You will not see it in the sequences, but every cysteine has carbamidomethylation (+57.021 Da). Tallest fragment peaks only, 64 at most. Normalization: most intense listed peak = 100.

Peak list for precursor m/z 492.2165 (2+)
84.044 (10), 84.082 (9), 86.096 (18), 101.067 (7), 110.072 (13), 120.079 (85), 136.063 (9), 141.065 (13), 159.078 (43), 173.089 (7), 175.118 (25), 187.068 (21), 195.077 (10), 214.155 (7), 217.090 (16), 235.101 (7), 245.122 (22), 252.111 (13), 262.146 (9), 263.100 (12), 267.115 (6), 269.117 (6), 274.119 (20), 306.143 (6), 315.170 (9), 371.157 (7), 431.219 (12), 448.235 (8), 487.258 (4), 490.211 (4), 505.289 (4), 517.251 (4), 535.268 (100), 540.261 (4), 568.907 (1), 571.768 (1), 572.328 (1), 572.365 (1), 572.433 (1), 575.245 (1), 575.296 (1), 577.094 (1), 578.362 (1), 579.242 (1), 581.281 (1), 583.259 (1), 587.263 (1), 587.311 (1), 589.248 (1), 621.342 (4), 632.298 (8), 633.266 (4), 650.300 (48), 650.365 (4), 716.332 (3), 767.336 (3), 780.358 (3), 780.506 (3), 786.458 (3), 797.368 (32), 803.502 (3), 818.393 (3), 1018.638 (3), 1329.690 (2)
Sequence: DAFDSWSR
Est. probability: 0.99
Not ruled out: none found
Modified residues: none; Precursor error: +4.1 ppm; Explained intensity: 66%; Cleavages seen: 6 of 7; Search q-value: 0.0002; Order not shown by the fragments: D1-A2
Fragment matches: 175.118 = y1 +R; 262.146 = y2 +S; 448.235 = y3 +W; 535.268 = y4 +S; 650.300 = y5 +D; 797.368 = y6 +F; 187.068 = b2 +DA; 245.122 = y2-NH3; 431.219 = y3-NH3; 517.251 = y4-H2O; 632.298 = y5-H2O; 633.266 = y5-NH3; 780.358 = y6-NH3; 159.078 = a2; 306.143 = a3; 263.100 = int(FD); 274.119 = int(SW); 120.079 = immonium F

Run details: Phosphoproteomic-style LC-MS/MS runs of what is probably Klebsiella pneumoniae, with peptides enriched by hydroxy acid-modified metal oxide chromatography (HAMMOC). Runs include enriched samples, a precipitate fraction and a magA-labelled sample set, each in duplicate. Protein cleavage by trypsin.